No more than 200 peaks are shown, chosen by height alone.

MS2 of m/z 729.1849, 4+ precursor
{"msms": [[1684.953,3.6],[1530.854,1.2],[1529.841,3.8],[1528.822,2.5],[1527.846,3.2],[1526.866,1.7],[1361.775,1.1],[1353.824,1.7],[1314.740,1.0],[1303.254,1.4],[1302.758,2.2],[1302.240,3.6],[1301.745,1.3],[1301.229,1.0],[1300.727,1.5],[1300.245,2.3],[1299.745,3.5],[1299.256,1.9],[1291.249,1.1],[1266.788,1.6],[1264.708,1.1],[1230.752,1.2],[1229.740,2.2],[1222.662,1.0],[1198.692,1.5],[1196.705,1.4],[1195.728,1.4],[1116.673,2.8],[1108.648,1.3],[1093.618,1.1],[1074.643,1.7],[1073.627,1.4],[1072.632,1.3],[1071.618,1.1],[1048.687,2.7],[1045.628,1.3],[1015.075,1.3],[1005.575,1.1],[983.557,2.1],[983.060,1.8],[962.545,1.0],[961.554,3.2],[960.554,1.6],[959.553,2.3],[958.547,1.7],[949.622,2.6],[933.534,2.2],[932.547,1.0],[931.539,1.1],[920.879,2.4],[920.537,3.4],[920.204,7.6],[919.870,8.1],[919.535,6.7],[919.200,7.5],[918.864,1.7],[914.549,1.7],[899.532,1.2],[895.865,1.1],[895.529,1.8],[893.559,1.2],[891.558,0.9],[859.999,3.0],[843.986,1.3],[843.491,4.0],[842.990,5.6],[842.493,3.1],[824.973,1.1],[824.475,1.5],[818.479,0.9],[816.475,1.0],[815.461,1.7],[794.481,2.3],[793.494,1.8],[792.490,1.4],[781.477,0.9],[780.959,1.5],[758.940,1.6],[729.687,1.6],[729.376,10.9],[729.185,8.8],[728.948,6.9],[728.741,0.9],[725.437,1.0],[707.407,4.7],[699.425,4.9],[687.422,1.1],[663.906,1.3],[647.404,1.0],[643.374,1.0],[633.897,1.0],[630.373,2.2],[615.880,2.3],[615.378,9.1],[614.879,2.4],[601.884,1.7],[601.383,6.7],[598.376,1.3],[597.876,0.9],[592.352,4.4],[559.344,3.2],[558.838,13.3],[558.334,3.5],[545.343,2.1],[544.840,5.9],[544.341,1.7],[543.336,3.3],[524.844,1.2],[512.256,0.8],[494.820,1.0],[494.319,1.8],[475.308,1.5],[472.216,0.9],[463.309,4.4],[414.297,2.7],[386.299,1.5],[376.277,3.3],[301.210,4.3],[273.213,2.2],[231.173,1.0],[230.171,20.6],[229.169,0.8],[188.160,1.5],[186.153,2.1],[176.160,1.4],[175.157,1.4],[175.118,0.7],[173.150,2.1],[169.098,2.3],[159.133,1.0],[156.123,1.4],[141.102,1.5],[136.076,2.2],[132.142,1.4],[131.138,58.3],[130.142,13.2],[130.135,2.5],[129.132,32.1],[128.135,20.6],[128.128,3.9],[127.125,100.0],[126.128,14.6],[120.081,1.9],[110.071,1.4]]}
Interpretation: (tmt)-AIESK(tmt)EIPAYSAFVK(tmt)ESK(tmt)
How sure: confident
Elemental formula: C123[13C]16H225N25[15N]4O37
Error: +2.4 ppm
Share of listed intensity explained: 69%
Backbone bonds with an ion: 17 of 17
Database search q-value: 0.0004
Organism: Mus musculus
Neutral mass: 2912.710 Da
Explained peaks: y1 +K(tmt) = 376.28, y2 +S = 463.31, y3 +E = 592.35, y4 +K(tmt) = 949.62, y4++ = 475.31, y5 +V = 1048.69, y5++ = 524.84, y6 +F = 1195.73, y6++ = 598.38, y7 +A = 1266.79, y7++ = 633.90, y8 +S = 1353.82, y9++ +Y = 758.94, y11 +PA = 1684.95, y11++ = 842.99, y12++ +I = 899.53, b1 +(tmt)-A = 301.21, b2 +I = 414.30, b3 +E = 543.34, b4 +S = 630.37, b5++ +K(tmt) = 494.32, b6 +E = 1116.67, b6++ = 558.84, b7 +I = 1229.74, b7++ = 615.38, b8++ +P = 663.91, b9++ +A = 699.43, b10++ +Y = 780.96, b11++ +S = 824.48, b12++ +A = 860.00, b13++ +F = 933.53, b14++ +V = 983.06, b11-H2O++ = 815.46, a1 = 273.21, a2 = 386.30, precursor++++ = 729.19, int. PA-CO = 141.10, int. PA = 169.10, int. IESK(tmt) = 687.42, immonium F = 120.08, immonium Y = 136.08, cleaved tag = 230.17, tag reporter = 126.13, tag reporter = 127.13, tag reporter = 128.13, tag reporter = 128.14, tag reporter = 129.13, tag reporter = 130.14, tag reporter = 130.14, tag reporter = 131.14, tag reporter isotope = 132.14, cleaved tag isotope = 231.17, b5++ isotope = 494.82, b3 isotope = 544.34, b6++ isotope = 559.34, b7++ isotope = 615.88, b11++ isotope = 824.97, y11++ isotope = 843.49, y11++ 2nd isotope = 843.99, b14++ isotope = 983.56, b7 isotope = 1230.75

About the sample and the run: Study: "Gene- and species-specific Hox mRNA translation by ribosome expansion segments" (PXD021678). The sample is from Mus musculus. Conditions of this sample: strain: C3H/10T1/2; material: cell lysate; extract: 4xS1m aptamer RNA pulldown, RNase A eluate. Digestion enzyme: trypsin. Instrument: LTQ Orbitrap Elite (fragmentation by HCD).